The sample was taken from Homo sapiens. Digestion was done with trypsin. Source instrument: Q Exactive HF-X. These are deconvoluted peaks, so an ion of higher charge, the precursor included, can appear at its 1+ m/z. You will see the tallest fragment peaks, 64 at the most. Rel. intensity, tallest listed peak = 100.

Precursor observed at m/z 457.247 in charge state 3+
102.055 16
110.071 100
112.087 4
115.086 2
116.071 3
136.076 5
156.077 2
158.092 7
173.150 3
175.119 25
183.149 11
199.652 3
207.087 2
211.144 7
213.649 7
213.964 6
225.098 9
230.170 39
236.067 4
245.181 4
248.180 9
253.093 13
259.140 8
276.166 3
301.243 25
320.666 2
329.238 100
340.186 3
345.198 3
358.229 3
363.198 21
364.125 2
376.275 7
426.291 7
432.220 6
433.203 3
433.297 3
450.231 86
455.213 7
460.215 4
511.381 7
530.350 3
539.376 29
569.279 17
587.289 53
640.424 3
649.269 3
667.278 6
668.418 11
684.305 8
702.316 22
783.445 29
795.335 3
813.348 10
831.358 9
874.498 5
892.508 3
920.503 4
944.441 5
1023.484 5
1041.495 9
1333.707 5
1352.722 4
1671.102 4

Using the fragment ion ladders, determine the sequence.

The precursor appears at m/z 457.247 with charge 3+; its neutral mass is 1368.719 Da.

Take water plus a proton (19.018) as the start and read the y series from the C-terminus:
y1 175.119: +156.101 = R
y2 276.166: +101.047 = T
y3 363.198: +87.032 = S
y4 450.231: +87.033 = S
y5 587.289: +137.058 = H
y6 702.316: +115.027 = D
y7 831.358: +129.042 = E
y8 944.441: +113.083 = L/I
y9 1041.495: +97.054 = P
Last y -> MH+ (whole peptide): 328.23 = V with the terminal +229.16

With a proton (1.007) as the starting point, the b ladder from the N-terminus reads:
b1 329.238: +328.231 = V with the terminal +229.16
b2 426.291: +97.053 = P
b3 539.376: +113.085 = L/I
b4 668.418: +129.042 = E
b5 783.445: +115.027 = D
b6 920.503: +137.058 = H

The spectrum is assigned to (tmt)-VPLEDHSSTR, calculated mass 1368.720 Da. The mass differences alone cannot distinguish L from I.

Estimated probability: 0.99
Fragment assignments: imm(E) (102.06); imm(H) (110.07); imm(R-NH3) (112.09); y1-NH3 (158.09); y1 (175.12); int. PL-CO (183.15); int. HS-H2O (207.09); int. PL (211.14); int. HS (225.10); intact tag (230.17); int. DH (253.09); y2-NH3 (259.14); y2 (276.17); a1 (301.24); b1 (329.24); int. PLE (340.19); y3 (363.20); b2 (426.29); y4-H2O (432.22); y4-NH3 (433.20); y4 (450.23); int. PLED (455.21); a3 (511.38); b3 (539.38); y5-H2O (569.28); y5 (587.29); a4 (640.42); b4 (668.42); y6-H2O (684.31); y6 (702.32); b5 (783.45); y7-H2O (813.35); y7 (831.36); a6 (892.51); b6 (920.50); y8 (944.44); y9-H2O (1023.48); y9 (1041.50)